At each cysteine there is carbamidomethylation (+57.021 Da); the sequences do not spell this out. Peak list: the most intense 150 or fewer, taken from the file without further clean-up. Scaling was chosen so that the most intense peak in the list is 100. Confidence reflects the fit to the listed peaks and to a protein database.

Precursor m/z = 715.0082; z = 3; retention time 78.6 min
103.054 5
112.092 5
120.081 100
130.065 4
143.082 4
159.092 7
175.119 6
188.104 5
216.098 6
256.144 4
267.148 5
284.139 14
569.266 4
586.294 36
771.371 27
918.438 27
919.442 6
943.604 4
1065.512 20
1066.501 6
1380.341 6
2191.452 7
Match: NTIDGFPWFFFGQPQGER
Certainty: 90%
Mods: none; Error: +3.2 ppm; Bonds covered: 6 of 17; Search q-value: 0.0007; From protein: Trypsin domain/PDZ (TPE_2201, S5ZWC2); Position in protein: 88-105; Order not fixed by the main ion series: N1-T2, I3-F9, G12-Q13, P14-E17
Ions assigned: 175.119 [y1+] | 586.294 [y5+] | 771.371 [y7+] | 918.438 [y8+] | 1065.512 [y9+] | 216.098 [b2+] | 569.266 [y5-NH3+] | 188.104 [a2+] | 256.144 [internal PW-CO] | 284.139 [internal PW] | 120.081 [immonium F] | 159.092 [immonium W] | 919.442 [y8+ M+1]

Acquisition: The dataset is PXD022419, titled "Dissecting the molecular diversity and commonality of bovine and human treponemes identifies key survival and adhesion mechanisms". Sample conditions: organism: Treponema pedis; material: cell pellet. Digestion protease: trypsin. Acquisition was done on Q Exactive.